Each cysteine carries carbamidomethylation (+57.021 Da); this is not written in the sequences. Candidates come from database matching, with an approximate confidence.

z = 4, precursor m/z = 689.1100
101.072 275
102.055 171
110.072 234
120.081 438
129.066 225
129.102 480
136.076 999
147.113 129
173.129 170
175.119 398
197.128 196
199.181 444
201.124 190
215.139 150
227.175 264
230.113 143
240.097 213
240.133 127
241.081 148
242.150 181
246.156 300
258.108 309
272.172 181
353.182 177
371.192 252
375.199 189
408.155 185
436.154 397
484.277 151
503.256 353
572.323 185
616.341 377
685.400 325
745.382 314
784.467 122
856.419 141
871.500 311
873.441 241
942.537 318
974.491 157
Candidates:
1) LLEQLQEIGQEKEQLTQELQEAR (confidence 0.90)
Modifications: none; Formula: C117H197N33O43; Theoretical neutral mass: 2752.4243 Da; Intensity explained: 40%; Bonds covered: 10 of 22; From protein: GRIP1-associated protein 1 (GRIPAP1, Q4V328); Residues: 401-423; Observed mass: 2752.411 Da
Ion assignments:
| m/z | ion |
|---|---|
| 199.181 | a2+ |
| 175.119 | y1+ |
| 616.341 | y5+ |
| 503.256 | y4+ |
| 745.382 | y6+ |
| 246.156 | y2+ |
| 101.072 | immonium Q |
| 227.175 | b2+ |
| 371.192 | int LEQ |
| 873.441 | y7+ |
| 375.199 | y3+ |
| 353.182 | int LEQ-H2O |
| 102.055 | immonium E |
| 974.491 | y8+ |
| 484.277 | b4+ |
| 856.419 | y7-NH3+ |

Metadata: Sample species: Homo sapiens. The enzyme used for digestion was trypsin. Frag. method: HCD.